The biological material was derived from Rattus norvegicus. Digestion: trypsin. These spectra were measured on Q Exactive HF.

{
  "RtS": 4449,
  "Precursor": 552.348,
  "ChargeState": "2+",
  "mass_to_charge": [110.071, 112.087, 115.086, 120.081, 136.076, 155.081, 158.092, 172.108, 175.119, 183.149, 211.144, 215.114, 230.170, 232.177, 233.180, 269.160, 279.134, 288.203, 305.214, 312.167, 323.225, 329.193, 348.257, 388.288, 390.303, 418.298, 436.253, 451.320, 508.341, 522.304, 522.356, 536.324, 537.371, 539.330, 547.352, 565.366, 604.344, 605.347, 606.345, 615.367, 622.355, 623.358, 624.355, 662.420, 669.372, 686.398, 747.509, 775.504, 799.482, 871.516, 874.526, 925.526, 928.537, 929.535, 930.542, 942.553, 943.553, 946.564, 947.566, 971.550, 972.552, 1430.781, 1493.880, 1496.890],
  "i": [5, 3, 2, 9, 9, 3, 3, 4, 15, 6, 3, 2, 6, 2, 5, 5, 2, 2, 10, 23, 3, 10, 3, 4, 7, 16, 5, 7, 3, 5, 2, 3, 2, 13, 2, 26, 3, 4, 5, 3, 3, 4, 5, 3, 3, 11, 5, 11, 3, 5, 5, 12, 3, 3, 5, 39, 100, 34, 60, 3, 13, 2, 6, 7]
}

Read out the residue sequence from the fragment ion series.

For precursor m/z 552.348 and charge 2+: neutral mass 1102.681 Da.

In the y series, reading runs from the C-terminus and begins at water plus a proton (19.018):
y1 175.119: +156.101 = R
y3 329.193: +154.074 = perhaps G + P (order unknown)
y5 539.330: +210.137 = perhaps L/I + P (order unknown)
y6 686.398: +147.068 = F
What remains between the final y ion and the whole peptide (MH+)? 417.29 = L/I with the terminal +304.21

b series | from N-terminus | start H+ (1.007):
b1 418.298: +417.291 = L/I with the terminal +304.21
b2 565.366: +147.068 = F
b3 662.420: +97.054 = P
b4 775.504: +113.084 = L/I
Step from the final b ion to the whole peptide (MH+ - H2O): 310.17 = an unread stretch

So far the sequence reads (tmtpro)-LFPL[gap 154.074]R, with masses in place of the unread parts. L = Leu or Ile.

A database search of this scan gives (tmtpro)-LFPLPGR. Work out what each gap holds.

154.074: PG, 154.074 by calculation
Its calculated mass is 1102.682 Da, and the precursor gives 1102.681.

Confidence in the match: very strong
Fragment ions:
- y1, 175.12
- y3, 329.19
- y5, 539.33
- y6, 686.40
- b1, 418.30
- b2, 565.37
- b3, 662.42
- b4, 775.50
- y1-NH3, 158.09
- y2-NH3, 215.11
- y3-NH3, 312.17
- y5-NH3, 522.30
- y6-NH3, 669.37
- b2-H2O, 547.35
- a1, 390.30
- a2, 537.37
- a4, 747.51
- Imm-R-NH3, 112.09
- Imm-F, 120.08
- cleaved tag, 305.21